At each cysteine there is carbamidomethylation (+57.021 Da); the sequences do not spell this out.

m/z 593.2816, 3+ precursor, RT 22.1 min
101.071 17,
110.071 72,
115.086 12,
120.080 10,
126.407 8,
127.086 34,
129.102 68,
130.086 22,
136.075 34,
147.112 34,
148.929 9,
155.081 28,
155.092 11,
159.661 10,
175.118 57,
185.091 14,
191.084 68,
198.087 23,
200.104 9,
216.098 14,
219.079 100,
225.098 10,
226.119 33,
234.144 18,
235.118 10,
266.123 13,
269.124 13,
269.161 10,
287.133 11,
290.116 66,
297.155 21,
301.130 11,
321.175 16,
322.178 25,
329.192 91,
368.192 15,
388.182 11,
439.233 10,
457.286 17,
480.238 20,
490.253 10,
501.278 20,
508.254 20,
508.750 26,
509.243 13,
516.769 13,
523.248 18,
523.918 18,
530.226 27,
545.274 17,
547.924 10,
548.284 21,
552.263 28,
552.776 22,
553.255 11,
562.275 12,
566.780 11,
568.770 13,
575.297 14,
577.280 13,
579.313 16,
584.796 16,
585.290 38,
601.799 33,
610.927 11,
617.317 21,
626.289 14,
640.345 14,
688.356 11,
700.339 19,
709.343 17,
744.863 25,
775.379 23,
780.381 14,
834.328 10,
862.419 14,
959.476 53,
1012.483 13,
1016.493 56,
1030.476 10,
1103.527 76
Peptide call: M[Oxidation]AAAGGTVSGPSSACKPGR, 99%
Modifications: oxidation on M1
Theoretical neutral mass: 1776.8247 Da
Error: -1.0 ppm
Bonds covered: 14 of 18
Protein: E3 ubiquitin-protein ligase HECTD1 (HECTD1, Q9ULT8)
Location: 240-258
Organism: Homo sapiens
Observed mass: 1776.823 Da
Annotation: 175.118 (y1); 329.192 (y3); 457.286 (y4); 617.317 (y5); 688.356 (y6); 775.379 (y7); 862.419 (y8); 959.476 (y9); 480.238 (y9++); 1016.493 (y10); 508.750 (y10++); 1103.527 (y11); 552.263 (y11++); 601.799 (y12++); 709.343 (y15++); 744.863 (y16++); 780.381 (y17++); 219.079 (b2); 290.116 (b3); 700.339 (y15-H2O++); 155.081 (b2-CH4SO); 226.119 (b3-CH4SO); 297.155 (b4-CH4SO); 191.084 (a2); 185.091 (internal PS); 198.087 (internal GGT-H2O); 200.104 (internal AAG); 216.098 (internal GGT); 287.133 (internal AGGT)

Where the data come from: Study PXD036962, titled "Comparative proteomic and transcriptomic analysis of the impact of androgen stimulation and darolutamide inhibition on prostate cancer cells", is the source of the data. The sample was obtained from Homo sapiens. Experimental condition: strain: VCaP; material: prostate cancer cell line. Digestion of the proteins employed trypsin. Instrument and fragmentation method: Q Exactive Plus, HCD.